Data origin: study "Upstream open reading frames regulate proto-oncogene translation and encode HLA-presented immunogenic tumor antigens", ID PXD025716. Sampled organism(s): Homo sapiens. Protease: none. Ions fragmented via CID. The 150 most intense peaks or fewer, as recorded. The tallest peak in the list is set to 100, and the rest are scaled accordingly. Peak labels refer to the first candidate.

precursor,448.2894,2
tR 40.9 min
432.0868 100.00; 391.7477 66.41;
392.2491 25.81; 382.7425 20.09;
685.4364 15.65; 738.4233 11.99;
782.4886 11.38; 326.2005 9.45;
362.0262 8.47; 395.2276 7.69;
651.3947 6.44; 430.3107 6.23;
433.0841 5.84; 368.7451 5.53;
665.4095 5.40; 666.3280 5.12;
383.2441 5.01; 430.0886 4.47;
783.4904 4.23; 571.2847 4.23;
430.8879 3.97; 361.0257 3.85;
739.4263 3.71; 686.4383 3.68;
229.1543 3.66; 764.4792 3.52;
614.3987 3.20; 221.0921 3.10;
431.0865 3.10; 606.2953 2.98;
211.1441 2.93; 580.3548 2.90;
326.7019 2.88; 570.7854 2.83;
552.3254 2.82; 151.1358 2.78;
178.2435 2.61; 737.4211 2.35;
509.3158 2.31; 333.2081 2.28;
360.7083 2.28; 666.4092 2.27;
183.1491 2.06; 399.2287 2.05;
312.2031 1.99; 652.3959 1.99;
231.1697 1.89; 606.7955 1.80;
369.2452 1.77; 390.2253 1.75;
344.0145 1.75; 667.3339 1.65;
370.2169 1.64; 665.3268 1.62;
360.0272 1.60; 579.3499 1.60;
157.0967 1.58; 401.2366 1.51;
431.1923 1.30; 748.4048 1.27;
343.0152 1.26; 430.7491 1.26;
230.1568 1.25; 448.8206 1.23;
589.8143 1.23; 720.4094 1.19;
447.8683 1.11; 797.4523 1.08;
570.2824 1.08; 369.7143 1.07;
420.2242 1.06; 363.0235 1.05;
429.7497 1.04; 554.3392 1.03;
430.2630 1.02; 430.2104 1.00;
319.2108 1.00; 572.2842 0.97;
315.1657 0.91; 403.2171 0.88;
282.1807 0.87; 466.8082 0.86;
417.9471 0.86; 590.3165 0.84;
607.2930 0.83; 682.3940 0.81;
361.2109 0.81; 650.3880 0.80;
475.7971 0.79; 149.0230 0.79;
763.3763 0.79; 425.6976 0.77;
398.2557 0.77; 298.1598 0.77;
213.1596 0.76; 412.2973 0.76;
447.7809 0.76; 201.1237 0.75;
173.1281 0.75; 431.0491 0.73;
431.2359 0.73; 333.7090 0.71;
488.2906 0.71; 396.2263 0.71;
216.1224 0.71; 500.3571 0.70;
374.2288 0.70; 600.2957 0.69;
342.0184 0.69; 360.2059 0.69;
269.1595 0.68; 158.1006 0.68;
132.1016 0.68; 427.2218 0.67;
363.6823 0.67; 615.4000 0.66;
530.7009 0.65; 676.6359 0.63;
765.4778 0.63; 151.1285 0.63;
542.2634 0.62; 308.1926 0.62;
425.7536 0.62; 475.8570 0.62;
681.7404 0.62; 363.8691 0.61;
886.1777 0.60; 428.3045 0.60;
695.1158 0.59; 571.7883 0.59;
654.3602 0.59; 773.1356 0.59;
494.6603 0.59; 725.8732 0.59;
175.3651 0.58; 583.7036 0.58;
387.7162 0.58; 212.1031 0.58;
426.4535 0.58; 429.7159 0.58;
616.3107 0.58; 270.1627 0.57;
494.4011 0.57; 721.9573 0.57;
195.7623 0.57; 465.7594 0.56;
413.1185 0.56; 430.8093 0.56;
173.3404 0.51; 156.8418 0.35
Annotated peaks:
y1	132.10
y2	231.17
y4	500.36
y5	614.40
y6	685.44
y7	782.49
y7 2+	391.75
b2	211.14
b3	282.18
b5	552.33
b6	665.41
b6 2+	333.21
b7	764.48
b7 2+	382.74
y2-H2O	213.16
b7-NH3 2+	374.23
a2	183.15
int(PANRIV)	651.39
b6 2+ 13C	333.71
b7 2+ 13C	383.24
y7 2+ 13C	392.25
y5 13C	615.40
int(PANRIV) 13C	652.40
b6 13C	666.41
y6 13C	686.44
b7 13C	765.48
y7 13C	783.49
Peptide matches:
1. IPANRIVL 0.99
Formula: C41H74N12O10
Matched intensity: 39%
Bond coverage: 7 of 7
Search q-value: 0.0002
Protein: Acyl-protein thioesterase 2 (LYPLA2, O95372)
Location: 111-118
Protein's organism: Homo sapiens
Residues whose order the peaks leave open: none
Likely also present: GVSAATFLK (2+, m/z 447.26): b2 157.10, b4 315.17, y5 579.35, y6 650.39, y7 737.42